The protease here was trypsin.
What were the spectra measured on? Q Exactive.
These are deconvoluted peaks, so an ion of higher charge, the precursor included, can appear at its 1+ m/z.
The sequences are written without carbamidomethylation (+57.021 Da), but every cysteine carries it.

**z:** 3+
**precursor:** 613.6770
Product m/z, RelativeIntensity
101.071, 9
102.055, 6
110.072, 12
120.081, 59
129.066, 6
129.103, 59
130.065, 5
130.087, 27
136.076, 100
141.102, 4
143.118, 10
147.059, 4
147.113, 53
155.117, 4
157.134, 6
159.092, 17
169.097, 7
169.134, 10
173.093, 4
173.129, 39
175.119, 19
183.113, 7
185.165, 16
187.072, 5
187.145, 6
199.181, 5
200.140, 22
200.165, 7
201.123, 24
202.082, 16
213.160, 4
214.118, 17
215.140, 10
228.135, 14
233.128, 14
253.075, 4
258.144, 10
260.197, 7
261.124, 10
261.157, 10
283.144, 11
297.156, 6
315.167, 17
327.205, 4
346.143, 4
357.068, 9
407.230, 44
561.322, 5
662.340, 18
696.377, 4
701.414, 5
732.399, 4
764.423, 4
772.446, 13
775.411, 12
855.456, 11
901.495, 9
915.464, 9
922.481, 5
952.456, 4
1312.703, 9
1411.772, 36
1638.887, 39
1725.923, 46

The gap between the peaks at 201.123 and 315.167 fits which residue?
Gap: 114.044 | Match: asparagine (N) | Residue mass: 114.043

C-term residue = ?
That is lysine (K).

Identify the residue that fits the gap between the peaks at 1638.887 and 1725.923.
The match is serine (S): gap 87.036, residue mass 87.032.

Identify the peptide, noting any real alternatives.
LSNLVQLRPFYTPYK
Estimated probability: 99%

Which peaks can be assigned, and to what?
101.071 [Q immonium], 120.081 [F immonium], 129.103 [y1-H2O], 130.087 [y1-NH3], 136.076 [Y immonium], 147.113 [y1], 173.129 [a2], 183.113 [b2-H2O], 185.165 [internal-LV-CO], 200.140 [internal-NL-CO], 201.123 [b2], 202.082 [internal-SN], 213.160 [internal-LV], 228.135 [internal-NL], 233.128 [internal-PY-CO], 261.124 [internal-PY], 297.156 [b3-H2O], 315.167 [b3], 327.205 [internal-NLV], 407.230 [y3], 915.464 [y7], 1312.703 [y10], 1411.772 [y11], 1638.887 [y13], 1725.923 [y14]